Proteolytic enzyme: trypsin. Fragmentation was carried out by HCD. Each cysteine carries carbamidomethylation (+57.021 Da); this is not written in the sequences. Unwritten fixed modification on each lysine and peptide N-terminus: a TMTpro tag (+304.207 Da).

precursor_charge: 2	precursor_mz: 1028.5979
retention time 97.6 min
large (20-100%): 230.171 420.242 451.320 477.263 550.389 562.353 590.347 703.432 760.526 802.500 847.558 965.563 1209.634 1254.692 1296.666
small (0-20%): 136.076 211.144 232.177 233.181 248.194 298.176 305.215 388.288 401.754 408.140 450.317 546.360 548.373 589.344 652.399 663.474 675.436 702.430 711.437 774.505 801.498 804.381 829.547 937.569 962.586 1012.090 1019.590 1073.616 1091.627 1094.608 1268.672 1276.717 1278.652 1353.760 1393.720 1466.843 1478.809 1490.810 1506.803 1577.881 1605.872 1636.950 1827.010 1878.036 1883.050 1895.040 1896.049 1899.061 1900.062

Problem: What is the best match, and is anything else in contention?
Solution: {"DGLIVYEDSPLVK": "99%"}

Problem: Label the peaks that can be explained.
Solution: 451.320 [y1] | 550.389 [y2] | 663.474 [y3] | 760.526 [y4] | 847.558 [y5] | 962.586 [y6] | 1091.627 [y7] | 1254.692 [y8] | 1353.760 [y9] | 1466.843 [y10] | 1636.950 [y12] | 420.242 [b1] | 477.263 [b2] | 590.347 [b3] | 703.432 [b4] | 802.500 [b5] | 965.563 [b6] | 1094.608 [b7] | 1209.634 [b8] | 1296.666 [b9] | 1393.720 [b10] | 1506.803 [b11] | 1605.872 [b12] | 829.547 [y5-H2O] | 1073.616 [y7-H2O] | 1278.652 [b9-H2O] | 562.353 [a3] | 675.436 [a4] | 774.505 [a5] | 937.569 [a6] | 1268.672 [a9] | 1478.809 [a11] | 1577.881 [a12] | 1019.590 [p-H2O^2+] | 211.144 [PL internal] | 298.176 [SPL internal] | 408.140 [YED internal] | 136.076 [Imm-Y] | 305.215 [intact tag]

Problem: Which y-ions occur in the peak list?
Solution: y1, y2, y3, y4, y5, y6, y7, y8, y9, y10 and y12.

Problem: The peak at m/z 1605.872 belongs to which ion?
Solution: Peak at m/z 1605.872, assigned b12: the first 12 residues (DGLIVYEDSPLV), charge 1+.

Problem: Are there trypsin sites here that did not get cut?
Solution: Zero missed sites.